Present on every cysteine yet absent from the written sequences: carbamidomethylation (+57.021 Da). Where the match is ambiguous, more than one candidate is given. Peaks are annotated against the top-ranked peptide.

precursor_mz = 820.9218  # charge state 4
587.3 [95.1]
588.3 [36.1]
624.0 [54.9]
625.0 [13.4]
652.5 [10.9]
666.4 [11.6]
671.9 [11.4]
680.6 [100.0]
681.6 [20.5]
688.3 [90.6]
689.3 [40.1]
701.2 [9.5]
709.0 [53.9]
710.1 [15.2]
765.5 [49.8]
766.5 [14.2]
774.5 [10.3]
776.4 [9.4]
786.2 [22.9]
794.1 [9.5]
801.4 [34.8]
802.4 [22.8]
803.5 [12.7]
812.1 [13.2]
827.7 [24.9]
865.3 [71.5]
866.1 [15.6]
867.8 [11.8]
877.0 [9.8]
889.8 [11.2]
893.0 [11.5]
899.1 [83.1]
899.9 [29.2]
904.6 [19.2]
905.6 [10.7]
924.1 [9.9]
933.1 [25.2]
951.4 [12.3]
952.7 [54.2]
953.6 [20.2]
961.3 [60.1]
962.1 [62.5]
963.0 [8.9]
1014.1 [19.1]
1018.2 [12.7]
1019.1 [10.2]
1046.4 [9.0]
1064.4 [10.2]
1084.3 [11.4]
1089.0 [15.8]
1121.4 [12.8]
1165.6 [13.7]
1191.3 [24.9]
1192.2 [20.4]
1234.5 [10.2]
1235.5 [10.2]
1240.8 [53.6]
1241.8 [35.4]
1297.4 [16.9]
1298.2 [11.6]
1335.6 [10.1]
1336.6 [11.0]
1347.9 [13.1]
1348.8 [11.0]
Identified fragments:
  587.3 y5
  688.3 y6 +T
  801.4 y7 +L
  933.1 y16^2+
  1018.2 y18^2+ +LG
  1046.4 b10
  624.0 b12^2+ +EA
  680.6 b13^2+ +L
  709.0 b14^2+ +G
  765.5 b15^2+ +I
  904.6 b17^2+ +DY
  1191.3 b22^2+
  1240.8 b23^2+ +V
  1297.4 b24^2+ +L
  1347.9 b25^2+ +T
  961.3 b18^2+ or y17^2+
  588.3 y5 13C
  689.3 y6 13C
Putative IDs: {"IGHIAEAQILEALGIDYIDESEVLTPADER": 0.90}
PTMs: none | Formula: C144H230N36O51 | Theoretical neutral mass: 3279.6511 Da | Mass error: +2.1 ppm | Matched intensity: 48% | Bonds covered: 10 of 29 | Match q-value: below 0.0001 | Protein: Pyridoxal 5'-phosphate synthase subunit PdxS (pdxS, A0ABT5UWK1) | Observed mass: 3279.658 Da | Residues whose order the peaks leave open: I1-L10, E11-A12, D16-Y17, I18-E22, P26-R30

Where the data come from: The sample material stems from Eubacterium limosum. The sample: strain: ATCC 8486; genome: CP019962.1; material: cells; treatment: gamma-butyrobetaine as growth substrate; dose: 50 mM; medium: defined anaerobic low salt medium. For digestion, trypsin was used. The peptides were measured on Orbitrap Fusion. Low-resolution MS/MS; allow 0.5 m/z on fragment masses.